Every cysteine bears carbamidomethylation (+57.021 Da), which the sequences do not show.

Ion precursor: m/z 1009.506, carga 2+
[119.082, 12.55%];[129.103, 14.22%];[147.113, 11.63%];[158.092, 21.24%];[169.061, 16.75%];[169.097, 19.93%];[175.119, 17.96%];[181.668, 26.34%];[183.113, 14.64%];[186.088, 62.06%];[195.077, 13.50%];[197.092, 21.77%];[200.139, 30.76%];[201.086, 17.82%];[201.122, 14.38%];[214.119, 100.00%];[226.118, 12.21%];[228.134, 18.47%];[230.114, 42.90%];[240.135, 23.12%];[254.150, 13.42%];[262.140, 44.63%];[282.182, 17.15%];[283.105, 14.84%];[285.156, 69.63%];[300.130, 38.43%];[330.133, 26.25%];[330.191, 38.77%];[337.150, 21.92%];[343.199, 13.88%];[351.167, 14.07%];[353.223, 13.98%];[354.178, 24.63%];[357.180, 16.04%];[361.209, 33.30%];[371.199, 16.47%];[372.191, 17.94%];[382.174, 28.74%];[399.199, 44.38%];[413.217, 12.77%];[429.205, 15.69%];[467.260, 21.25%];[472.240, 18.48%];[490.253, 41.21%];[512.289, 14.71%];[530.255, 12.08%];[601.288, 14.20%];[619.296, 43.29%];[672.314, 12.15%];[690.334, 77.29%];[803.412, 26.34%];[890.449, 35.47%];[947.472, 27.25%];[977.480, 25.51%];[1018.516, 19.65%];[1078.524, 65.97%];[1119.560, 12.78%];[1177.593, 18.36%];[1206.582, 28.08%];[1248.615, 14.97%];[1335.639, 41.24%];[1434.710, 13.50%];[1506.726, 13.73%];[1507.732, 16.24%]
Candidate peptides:
1. VNANIGNSAVTSSIAEEVDK (confidence 99%)
PTMs: none; Calculated mass: 2016.9964 Da; Explained intensity: 66%; Bonds covered: 16 of 19; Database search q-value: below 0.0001; Protein's organism: Mycobacterium tuberculosis
Fragment ions: y1+ at 147.113 | y2+ at 262.140 | y3+ at 361.209 | y4+ at 490.253 | y5+ at 619.296 | y6+ at 690.334 | y7+ at 803.412 | y8+ at 890.449 | y9+ at 977.480 | y10+ at 1078.524 | y11+ at 1177.593 | y12+ at 1248.615 | y15+ at 1506.726 | b2+ at 214.119 | b3+ at 285.156 | b4+ at 399.199 | b5+ at 512.289 | y1-H2O+ at 129.103 | y3-H2O+ at 343.199 | y4-H2O+ at 472.240 | y5-H2O+ at 601.288 | y6-H2O+ at 672.314 | b2-NH3+ at 197.092 | b4-NH3+ at 382.174 | NA-CO internal at 158.092 | VT-H2O internal at 183.113 | NA internal at 186.088 | NI-CO internal at 200.139 | AE internal at 201.086 | VT internal at 201.122 | NI internal at 228.134 | NAN internal at 300.130 | AEE internal at 330.133 | IGNS internal at 372.191 | NANI internal at 413.217 | y15+ 13C at 1507.732

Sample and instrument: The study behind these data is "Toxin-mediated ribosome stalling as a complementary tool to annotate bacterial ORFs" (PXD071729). The sample was sourced from Mycobacterium tuberculosis H37Rv. Cleavage enzyme: trypsin. Data acquired on Orbitrap Eclipse.